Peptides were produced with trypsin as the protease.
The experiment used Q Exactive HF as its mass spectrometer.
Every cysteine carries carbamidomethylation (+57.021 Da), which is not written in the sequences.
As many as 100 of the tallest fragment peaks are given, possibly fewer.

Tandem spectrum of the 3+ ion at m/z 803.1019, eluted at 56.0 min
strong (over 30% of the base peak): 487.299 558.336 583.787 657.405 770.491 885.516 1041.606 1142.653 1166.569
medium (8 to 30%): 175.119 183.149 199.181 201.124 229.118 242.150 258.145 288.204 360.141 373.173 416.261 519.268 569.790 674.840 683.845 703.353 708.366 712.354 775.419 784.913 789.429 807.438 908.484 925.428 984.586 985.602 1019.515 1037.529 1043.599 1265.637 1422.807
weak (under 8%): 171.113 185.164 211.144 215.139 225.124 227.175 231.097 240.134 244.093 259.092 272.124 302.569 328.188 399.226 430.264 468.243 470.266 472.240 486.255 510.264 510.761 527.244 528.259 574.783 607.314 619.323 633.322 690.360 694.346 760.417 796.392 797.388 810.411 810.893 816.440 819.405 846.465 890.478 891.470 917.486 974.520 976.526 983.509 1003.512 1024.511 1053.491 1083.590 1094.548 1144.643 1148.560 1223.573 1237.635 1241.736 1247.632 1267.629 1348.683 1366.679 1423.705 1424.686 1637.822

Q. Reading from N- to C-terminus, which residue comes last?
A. Arginine [R].

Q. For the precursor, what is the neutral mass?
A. That works out to 2406.284 Da: (m/z − 1.00728) × 3.

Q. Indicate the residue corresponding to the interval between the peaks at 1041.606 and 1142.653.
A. The match is threonine (T): gap 101.047, residue mass 101.048.

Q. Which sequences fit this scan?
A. IQVEHTVTEEVTGVDLVAAQLR 99%

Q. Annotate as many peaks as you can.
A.
mz,ion
175.119,y1
288.204,y2
416.261,y3
487.299,y4
558.336,y5
657.405,y6
770.491,y7
885.516,y8
984.586,y9
1041.606,y10
1142.653,y11
242.150,b2
470.266,b4
607.314,b5
708.366,b6
807.438,b7
908.484,b8
1037.529,b9
519.268,b9^2
1166.569,b10
583.787,b10^2
1265.637,b11
633.322,b11^2
1366.679,b12
683.845,b12^2
1423.705,b13
712.354,b13^2
819.405,b15^2
225.124,b2-NH3
690.360,b6-H2O
789.429,b7-H2O
890.478,b8-H2O
1019.515,b9-H2O
510.264,b9-H2O^2
1148.560,b10-H2O
574.783,b10-H2O^2
1247.632,b11-H2O
1348.683,b12-H2O
674.840,b12-H2O^2
703.353,b13-H2O^2
810.893,b15-NH3^2
1237.635,a11
171.113,int(VA)
201.124,int(TV)
229.118,int(VE)
231.097,int(TE)
240.134,int(VTG-H2O)
258.145,int(VTG)
259.092,int(EE)
272.124,int(GVD)
328.188,int(VDL)
360.141,int(TEE)
373.173,int(TGVD)
399.226,int(DLVA)

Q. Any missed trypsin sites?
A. None were missed.

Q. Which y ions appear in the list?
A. y1, y2, y3, y4, y5, y6, y7, y8, y9, y10 and y11.

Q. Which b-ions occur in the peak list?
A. b2, b4, b5, b6, b7, b8, b9, b10, b11, b12, b13 and b15.

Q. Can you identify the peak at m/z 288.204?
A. Identity of m/z 288.204: y2 - the last 2 residues (LR), charge 1+.